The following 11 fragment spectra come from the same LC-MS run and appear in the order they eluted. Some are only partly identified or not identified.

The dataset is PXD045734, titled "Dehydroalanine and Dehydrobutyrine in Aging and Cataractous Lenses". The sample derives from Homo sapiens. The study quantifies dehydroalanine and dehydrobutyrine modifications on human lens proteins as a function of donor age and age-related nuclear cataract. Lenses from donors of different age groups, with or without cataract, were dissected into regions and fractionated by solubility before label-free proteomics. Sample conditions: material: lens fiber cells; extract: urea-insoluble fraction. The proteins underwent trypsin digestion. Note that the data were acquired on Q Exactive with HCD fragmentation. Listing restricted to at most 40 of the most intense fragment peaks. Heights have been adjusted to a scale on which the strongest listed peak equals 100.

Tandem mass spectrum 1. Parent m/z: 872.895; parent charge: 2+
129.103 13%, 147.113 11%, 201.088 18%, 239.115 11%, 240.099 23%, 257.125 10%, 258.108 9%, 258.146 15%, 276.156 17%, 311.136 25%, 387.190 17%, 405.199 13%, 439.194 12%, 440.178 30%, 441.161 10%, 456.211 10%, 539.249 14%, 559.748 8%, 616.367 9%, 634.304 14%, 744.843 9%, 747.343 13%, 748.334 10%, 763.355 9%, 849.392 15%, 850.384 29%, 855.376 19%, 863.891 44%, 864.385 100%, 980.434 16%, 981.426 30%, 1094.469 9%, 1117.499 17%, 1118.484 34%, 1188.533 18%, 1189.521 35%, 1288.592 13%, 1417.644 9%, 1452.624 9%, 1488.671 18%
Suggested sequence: QQAEVAHMSQ[Deamidated]TQEEK - 0.95
Mods: deamidation on Q10 | Theoretical neutral mass: 1743.7734 Da | Explained intensity: 83%
Labelled peaks:
y1-H2O 129.103
y1 147.113
int AE 201.088
b2-H2O 239.115
b2-NH3 240.099
b2 257.125
int QE 258.108
y2-H2O 258.146
y2 276.156
b3-NH3 311.136
y3-H2O 387.190
y3 405.199
b4-H2O 439.194
b4-NH3 440.178
b5-NH3 539.249
y9++ 559.748
y5 634.304
y13++ 744.843
b7-NH3 747.343
y6 763.355
y7 850.384
prec-H2O++ 863.891
prec-NH3++ 864.385
y8 981.426
b10-NH3 1094.469
y9 1118.484
y10 1189.521
y11 1288.592
y12 1417.644
b13-NH3 1452.624
y13 1488.671

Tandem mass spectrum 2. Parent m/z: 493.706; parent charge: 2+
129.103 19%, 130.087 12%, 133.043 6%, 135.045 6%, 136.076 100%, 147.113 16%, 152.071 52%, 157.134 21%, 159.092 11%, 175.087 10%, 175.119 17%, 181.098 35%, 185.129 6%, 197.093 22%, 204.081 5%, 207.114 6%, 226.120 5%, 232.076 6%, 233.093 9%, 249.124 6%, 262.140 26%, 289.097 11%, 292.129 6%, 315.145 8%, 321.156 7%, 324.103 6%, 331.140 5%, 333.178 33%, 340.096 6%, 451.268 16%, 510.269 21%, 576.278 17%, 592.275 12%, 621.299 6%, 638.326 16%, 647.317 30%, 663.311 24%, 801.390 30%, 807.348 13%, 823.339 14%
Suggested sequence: YC[Carbamidomethyl]AGW[Oxidation]ADK - 0.70
Labelled peaks:
y1-H2O 129.103
y1-NH3 130.087
Imm-C(cam) 133.043
Imm-Y 136.076
y1 147.113
Imm-W 159.092
y2 262.140
int C[Carbamidomethyl]AG 289.097
b2 324.103
int AGW[Oxidation] 331.140
y3 333.178
y5 592.275
y6 663.311
y7 823.339

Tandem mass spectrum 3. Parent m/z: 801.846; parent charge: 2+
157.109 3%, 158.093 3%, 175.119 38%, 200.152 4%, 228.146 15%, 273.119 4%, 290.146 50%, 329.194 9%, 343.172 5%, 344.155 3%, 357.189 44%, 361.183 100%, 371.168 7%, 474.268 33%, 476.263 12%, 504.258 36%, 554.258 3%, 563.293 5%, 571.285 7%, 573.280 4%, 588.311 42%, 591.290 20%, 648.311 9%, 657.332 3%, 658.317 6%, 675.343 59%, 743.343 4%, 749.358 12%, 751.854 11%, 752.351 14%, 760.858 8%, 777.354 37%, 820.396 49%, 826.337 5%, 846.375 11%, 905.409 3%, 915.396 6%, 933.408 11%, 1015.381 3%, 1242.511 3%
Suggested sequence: RAEFSGEC[Trioxidation]SNLADR - 0.90
Mods: trioxidation on C8 | Theoretical neutral mass: 1601.6740 Da | Explained intensity: 82%
Labelled peaks:
y1-H2O 157.109
y1-NH3 158.093
y1 175.119
a2 200.152
b2 228.146
y2-NH3 273.119
y2 290.146
a3 329.194
y3-H2O 343.172
y3-NH3 344.155
b3 357.189
y3 361.183
y4 474.268
a4 476.263
b4 504.258
a5 563.293
y5-NH3 571.285
b5-H2O 573.280
y5 588.311
b5 591.290
b6 648.311
y6-H2O 657.332
y6-NH3 658.317
y6 675.343
a7 749.358
b7 777.354
y7 826.337
b9 1015.381
b11 1242.511

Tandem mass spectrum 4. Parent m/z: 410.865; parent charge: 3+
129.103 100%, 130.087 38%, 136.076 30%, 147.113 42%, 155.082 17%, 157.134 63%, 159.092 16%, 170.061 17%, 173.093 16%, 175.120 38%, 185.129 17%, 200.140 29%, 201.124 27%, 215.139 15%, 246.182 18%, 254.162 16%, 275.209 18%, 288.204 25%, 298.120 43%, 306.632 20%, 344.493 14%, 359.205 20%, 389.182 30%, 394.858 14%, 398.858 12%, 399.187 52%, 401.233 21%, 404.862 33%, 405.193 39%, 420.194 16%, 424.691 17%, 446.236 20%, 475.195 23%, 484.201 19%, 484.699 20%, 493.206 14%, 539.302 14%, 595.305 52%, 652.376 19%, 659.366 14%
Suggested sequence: DRFSVNLDVK plus a calcium ion in place of two protons (+37.947 Da), site not determined - 0.30
Labelled peaks:
y1-H2O 129.103
y1-NH3 130.087
y1 147.113
y2 246.182
prec-H2O+++ 404.862
prec-NH3+++ 405.193
b8-H2O++ 484.201
b8-NH3++ 484.699
b8++ 493.206
y9++ 539.302

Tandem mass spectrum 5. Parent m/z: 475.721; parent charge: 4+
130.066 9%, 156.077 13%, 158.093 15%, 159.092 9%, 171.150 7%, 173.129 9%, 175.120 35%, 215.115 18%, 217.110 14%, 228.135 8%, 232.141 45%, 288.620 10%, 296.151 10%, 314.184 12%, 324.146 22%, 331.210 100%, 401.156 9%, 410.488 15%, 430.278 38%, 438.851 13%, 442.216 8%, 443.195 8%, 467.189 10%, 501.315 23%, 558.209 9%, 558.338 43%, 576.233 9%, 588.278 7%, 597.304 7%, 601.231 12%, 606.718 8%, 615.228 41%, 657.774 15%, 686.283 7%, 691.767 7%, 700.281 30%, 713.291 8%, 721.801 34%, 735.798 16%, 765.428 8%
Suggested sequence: HWHDMELQNLGAVVGR and a calcium ion in place of two protons (+37.947 Da), position not fixed by the fragments - 0.90
Labelled peaks:
y1-NH3 158.093
Imm-W 159.092
y1 175.120
y2-NH3 215.115
int NL 228.135
y2 232.141
b4++ 288.620
a2 296.151
y3-NH3 314.184
b2 324.146
y3 331.210
b9+++ 410.488
y4 430.278
b3-H2O 443.195
b11+++ 467.189
y5 501.315
b8++ 558.209
y6 558.338
b4 576.233
y15+++ 588.278
y11++ 597.304
b9-NH3++ 606.718
b9++ 615.228
b11-NH3++ 691.767
b11++ 700.281
b12++ 735.798

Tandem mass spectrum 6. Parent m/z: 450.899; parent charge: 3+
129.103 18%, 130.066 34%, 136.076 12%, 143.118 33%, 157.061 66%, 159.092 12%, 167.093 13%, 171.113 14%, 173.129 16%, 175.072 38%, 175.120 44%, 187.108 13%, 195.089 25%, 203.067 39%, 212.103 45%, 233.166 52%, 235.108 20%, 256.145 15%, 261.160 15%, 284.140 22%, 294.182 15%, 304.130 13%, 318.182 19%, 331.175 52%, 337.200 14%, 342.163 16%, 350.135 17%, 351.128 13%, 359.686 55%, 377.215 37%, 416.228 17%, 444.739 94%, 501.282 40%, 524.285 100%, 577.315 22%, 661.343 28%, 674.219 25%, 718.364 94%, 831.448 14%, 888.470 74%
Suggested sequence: SDFLGLGHFTTR - 0.99
Mods: none | Theoretical neutral mass: 1349.6728 Da | Explained intensity: 70%
Labelled peaks:
int LG-CO 143.118
int GH-CO 167.093
int LG 171.113
a2 175.072
y1 175.120
int GH 195.089
b2 203.067
int FL-CO 233.166
int FL 261.160
int FLG 318.182
y5++ 331.175
b3 350.135
y6++ 359.686
y3 377.215
y7++ 416.228
y8++ 444.739
y9++ 501.282
y4 524.285
y5 661.343
y6 718.364
y7 831.448
y8 888.470

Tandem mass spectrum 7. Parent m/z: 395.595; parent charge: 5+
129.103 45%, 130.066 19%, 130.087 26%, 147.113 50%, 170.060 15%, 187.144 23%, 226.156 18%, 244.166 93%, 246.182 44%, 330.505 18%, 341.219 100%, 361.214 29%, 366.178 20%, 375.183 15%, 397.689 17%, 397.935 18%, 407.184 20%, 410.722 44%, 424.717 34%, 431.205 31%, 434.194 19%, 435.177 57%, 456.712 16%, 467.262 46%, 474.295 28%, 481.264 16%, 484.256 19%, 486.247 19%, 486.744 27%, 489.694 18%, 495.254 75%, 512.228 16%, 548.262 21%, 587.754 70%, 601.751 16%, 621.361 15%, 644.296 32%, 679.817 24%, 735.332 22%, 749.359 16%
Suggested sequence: QWHLEGSFPVLATEPPK with a calcium ion in place of two protons (+37.947 Da); the site is not settled - 0.40
Labelled peaks:
y1-H2O 129.103
y1-NH3 130.087
y1 147.113
y2-H2O 226.156
y2 244.166
y3 341.219
b3-H2O 434.194
b3-NH3 435.177
y9-H2O++ 486.247
y9-NH3++ 486.744
y9++ 495.254
b4-NH3 548.262

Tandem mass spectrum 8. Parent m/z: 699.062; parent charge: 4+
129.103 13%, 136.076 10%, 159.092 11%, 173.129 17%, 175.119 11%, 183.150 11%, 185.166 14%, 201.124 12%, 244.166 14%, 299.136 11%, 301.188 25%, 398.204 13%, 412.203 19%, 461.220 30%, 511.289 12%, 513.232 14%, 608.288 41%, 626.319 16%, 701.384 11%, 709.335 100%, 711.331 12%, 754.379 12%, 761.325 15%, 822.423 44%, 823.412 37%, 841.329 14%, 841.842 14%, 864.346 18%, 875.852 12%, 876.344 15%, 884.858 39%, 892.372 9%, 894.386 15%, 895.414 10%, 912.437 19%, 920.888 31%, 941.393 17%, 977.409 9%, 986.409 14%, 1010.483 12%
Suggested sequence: LPSNVDQSALSC[Carbamidomethyl]SLSADGMLTFC[Carbamidomethyl]GPK with a calcium ion in place of two protons (+37.947 Da) (unlocalised) - 0.90
Labelled peaks:
y1-H2O 129.103
int LS-CO 173.129
a2 183.150
int LS 201.124
y2 244.166
int PSN 299.136
y3 301.188
int PSNV 398.204
y4 461.220
b5 511.289
int PSNVD 513.232
y5 608.288
b6 626.319
y6 709.335
b7 754.379
y14++ 761.325
y7 822.423
y16-H2O++ 875.852
y16-NH3++ 876.344
y16++ 884.858
b9-NH3 895.414
b9 912.437
y17++ 941.393
y9 1010.483

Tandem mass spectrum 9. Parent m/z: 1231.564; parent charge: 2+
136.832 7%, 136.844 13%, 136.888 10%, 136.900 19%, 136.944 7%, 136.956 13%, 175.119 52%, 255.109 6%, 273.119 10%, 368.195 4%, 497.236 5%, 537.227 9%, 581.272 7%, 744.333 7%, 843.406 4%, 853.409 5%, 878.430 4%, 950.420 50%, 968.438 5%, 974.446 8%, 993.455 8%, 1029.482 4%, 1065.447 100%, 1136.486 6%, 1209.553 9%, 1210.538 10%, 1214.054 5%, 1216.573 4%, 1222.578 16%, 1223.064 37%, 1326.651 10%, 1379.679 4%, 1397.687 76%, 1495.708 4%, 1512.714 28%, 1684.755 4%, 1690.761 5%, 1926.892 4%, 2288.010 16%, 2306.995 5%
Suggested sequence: GNTIEIQGDDAPSLWVYGFSDR, carrying a sodium ion in place of a proton (+21.982 Da) at an undetermined site - 0.90
Labelled peaks:
y1 175.119
b3-H2O 255.109
b3 273.119
b4-H2O 368.195
b5 537.227
y5 581.272
y6 744.333
y7 843.406
b9 950.420
y8 1029.482
b10 1065.447
b11 1136.486
prec-NH3++ 1223.064
y11 1326.651
y12-H2O 1379.679
y12 1397.687
y13 1512.714
y15 1684.755
b21 2288.010

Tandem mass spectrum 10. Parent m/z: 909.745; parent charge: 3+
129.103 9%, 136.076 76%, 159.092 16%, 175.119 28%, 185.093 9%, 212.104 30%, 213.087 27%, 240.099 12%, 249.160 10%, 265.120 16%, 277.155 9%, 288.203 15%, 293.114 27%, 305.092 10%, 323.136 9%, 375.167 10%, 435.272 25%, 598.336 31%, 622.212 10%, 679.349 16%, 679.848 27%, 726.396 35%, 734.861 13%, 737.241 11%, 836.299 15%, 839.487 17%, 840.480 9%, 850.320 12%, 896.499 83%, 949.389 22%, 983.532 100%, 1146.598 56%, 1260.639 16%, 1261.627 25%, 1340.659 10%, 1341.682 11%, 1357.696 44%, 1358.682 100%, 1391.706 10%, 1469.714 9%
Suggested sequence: VDSGC[Carbamidomethyl]WMLYEQPN[Deamidated]YSGLQYFLR - 0.45 / VDSGC[Carbamidomethyl]WMLYEQ[Deamidated]PNYSGLQYFLR - 0.45
Labelled peaks (top candidate):
Imm-Y 136.076
Imm-W 159.092
y1 175.119
int PN[Deamidated]-CO 185.093
int PN[Deamidated] 213.087
int LY-CO 249.160
int YE-CO 265.120
int LY 277.155
y2 288.203
int YE 293.114
int SGC[Carbamidomethyl] 305.092
y3 435.272
y4 598.336
y11++ 679.848
y5 726.396
y12-H2O++ 734.861
b7 836.299
y6 839.487
y7 896.499
b8 949.389
y8 983.532
y9 1146.598
y10 1261.627
y11-H2O 1340.659
y11 1358.682
y12-NH3 1469.714

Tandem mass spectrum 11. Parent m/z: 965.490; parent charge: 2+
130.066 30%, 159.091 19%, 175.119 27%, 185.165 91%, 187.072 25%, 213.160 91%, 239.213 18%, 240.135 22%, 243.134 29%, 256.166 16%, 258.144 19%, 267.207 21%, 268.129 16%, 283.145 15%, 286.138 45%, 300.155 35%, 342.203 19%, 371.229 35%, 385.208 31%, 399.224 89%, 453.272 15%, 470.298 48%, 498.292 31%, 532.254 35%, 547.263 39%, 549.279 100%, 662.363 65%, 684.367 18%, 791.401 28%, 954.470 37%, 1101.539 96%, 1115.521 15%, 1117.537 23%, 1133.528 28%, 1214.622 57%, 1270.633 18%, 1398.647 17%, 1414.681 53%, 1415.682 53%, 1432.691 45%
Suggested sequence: VLEGVW[Dioxidation]IFYELPNYR - 0.90
Mods: dioxidation on W6 | Theoretical neutral mass: 1928.9672 Da | Explained intensity: 77%
Labelled peaks:
Imm-W 159.091
y1 175.119
a2 185.165
int EG 187.072
b2 213.160
int LE 243.134
int EGV-H2O 268.129
int EGV 286.138
int LEG 300.155
b3 342.203
a4 371.229
b4 399.224
a5 470.298
b5 498.292
y4-NH3 532.254
y4 549.279
y5 662.363
y6 791.401
y7 954.470
y8 1101.539
y9 1214.622
y10-H2O 1414.681
y10-H2O isotope 1415.682
y10 1432.691